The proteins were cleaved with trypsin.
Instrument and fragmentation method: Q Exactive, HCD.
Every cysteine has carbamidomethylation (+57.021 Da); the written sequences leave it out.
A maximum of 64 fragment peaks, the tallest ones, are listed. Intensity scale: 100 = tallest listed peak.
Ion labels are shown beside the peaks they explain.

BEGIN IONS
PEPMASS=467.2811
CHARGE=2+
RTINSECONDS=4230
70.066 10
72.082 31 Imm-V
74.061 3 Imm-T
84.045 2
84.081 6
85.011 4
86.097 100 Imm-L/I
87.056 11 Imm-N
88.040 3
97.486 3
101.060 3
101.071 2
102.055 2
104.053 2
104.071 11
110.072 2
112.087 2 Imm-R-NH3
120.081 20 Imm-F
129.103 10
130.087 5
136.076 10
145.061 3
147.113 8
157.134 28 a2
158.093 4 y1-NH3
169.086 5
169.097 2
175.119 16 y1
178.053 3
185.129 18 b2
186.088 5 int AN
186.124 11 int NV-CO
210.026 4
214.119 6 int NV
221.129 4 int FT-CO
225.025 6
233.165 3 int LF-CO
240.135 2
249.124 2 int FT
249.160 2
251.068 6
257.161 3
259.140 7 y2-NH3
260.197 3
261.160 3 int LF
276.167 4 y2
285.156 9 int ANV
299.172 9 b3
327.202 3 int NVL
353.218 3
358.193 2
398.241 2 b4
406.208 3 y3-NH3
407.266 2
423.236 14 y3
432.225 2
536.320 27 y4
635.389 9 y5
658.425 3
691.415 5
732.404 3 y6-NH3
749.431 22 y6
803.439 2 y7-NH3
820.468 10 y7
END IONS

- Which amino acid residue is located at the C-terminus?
  Arginine (R).

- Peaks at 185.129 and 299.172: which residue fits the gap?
  The match is asparagine (N): gap 114.043, residue mass 114.043.

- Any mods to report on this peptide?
  No modification to report.

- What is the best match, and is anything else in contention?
  LANVLFTR - near certain

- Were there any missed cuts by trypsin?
  The peptide contains none.

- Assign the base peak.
  The peak at m/z 86.097 comes from Imm-L/I, that is, the immonium ion of leucine or isoleucine.

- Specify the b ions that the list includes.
  b2, b3 and b4.

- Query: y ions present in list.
  y1, y2, y3, y4, y5, y6 and y7.